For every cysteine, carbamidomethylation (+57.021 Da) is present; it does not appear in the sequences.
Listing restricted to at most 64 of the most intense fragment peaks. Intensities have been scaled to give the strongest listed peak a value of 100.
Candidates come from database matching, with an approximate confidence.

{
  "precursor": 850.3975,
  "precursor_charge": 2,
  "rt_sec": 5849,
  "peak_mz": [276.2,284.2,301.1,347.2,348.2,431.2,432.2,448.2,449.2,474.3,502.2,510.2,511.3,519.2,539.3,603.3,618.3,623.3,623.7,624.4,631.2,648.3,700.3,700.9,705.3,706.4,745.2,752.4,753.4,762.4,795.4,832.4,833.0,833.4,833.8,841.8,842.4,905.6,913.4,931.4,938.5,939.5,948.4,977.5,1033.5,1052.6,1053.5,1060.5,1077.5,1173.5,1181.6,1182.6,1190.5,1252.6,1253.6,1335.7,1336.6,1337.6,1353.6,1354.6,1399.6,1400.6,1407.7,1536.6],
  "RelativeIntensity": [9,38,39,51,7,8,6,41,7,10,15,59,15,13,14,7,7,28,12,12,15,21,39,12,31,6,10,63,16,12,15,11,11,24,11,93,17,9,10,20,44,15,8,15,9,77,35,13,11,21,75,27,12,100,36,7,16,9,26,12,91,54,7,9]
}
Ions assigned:
ion	m/z
y2	276.2
y3	347.2
y4	510.2
y5	623.3
y6	752.4
y8	938.5
y9	1052.6
y10	1181.6
y11	1252.6
y12	1399.6
y12++	700.3
b2	301.1
b3	448.2
b4	519.2
b5	648.3
b6	762.4
b8	948.4
b9	1077.5
b10	1190.5
b11	1353.6
y7-H2O	833.4
b2-NH3	284.2
b3-NH3	431.2
b4-NH3	502.2
b5-NH3	631.2
b6-NH3	745.2
b7-NH3	832.4
b8-NH3	931.4
b9-NH3	1060.5
b10-NH3	1173.5
b11-H2O	1335.7
b11-NH3	1336.6
b12-NH3	1407.7
b13-NH3	1536.6
parent-H2O++	841.8
b3 isotope	449.2
y4 isotope	511.3
y6 isotope	753.4
y8 isotope	939.5
y9 isotope	1053.5
y10 isotope	1182.6
y11 isotope	1253.6
b11-NH3 isotope	1337.6
b11 isotope	1354.6
y12 isotope	1400.6
Call: WNFAENSVELYAEK, confident
Mods: none | Chemical formula: C78H110N18O25 | Explained intensity: 86% | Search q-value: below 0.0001 | From protein: 40S ribosomal protein S3 (AB1Y20_010291, A0AB34K8H5) | Protein positions: 77-90 | Taxon: Prymnesium parvum | Neutral mass: 1698.780 Da

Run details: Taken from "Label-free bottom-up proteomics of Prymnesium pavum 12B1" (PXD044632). Sample: Prymnesium parvum. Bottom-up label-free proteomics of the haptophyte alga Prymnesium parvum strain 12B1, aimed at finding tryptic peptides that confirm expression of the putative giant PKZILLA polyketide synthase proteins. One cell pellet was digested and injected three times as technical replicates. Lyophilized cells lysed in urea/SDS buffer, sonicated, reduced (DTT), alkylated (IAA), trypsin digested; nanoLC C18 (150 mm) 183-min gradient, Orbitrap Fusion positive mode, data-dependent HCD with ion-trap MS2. Sample conditions: strain: 12B1; material: lyophilized cell pellet; extract: tryptic peptides (urea/SDS lysate). Proteolytic enzyme: trypsin. Run on Orbitrap Fusion, fragmented with CID. The fragment scans are low resolution (about ±0.5 m/z).